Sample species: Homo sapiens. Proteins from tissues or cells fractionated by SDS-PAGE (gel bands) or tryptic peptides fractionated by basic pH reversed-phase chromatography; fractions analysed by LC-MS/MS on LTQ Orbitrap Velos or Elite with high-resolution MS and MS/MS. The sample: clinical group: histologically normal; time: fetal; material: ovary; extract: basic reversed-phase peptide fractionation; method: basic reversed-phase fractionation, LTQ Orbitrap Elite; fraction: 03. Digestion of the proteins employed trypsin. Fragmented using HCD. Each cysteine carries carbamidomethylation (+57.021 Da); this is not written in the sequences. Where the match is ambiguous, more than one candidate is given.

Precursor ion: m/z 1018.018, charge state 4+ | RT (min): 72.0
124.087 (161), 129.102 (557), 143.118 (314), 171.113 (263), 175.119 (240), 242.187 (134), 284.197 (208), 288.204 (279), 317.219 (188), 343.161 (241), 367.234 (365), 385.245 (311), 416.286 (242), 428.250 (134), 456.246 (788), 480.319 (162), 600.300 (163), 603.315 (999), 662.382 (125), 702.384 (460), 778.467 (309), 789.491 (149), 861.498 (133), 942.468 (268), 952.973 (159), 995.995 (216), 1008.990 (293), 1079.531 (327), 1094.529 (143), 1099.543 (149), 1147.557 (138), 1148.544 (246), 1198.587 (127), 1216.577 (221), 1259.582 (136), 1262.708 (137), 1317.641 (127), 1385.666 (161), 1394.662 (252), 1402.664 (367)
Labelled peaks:
  175.12 y1
  288.20 y2
  942.47 y7
  1079.53 y8
  1216.58 y9
  1402.66 y10
  1148.54 y27+++
  171.11 b2
  284.20 b3
  385.25 b4
  789.49 b7
  1198.59 y9-H2O
  367.23 b4-H2O
  480.32 b5-H2O
  143.12 a2
  428.25 int(IVTN)
Peptide matches:
  GILTLKYPIEHGIVTNWDDMEKIWHHTFYNELR | 90%
Elemental formula: C189H278N48O51S
Monoisotopic mass: 4068.0356 Da
Matched intensity: 38%
Bond coverage: 11 of 32
Order taken from the database: G1-I2, L5-K6, P8-I23, T27-E31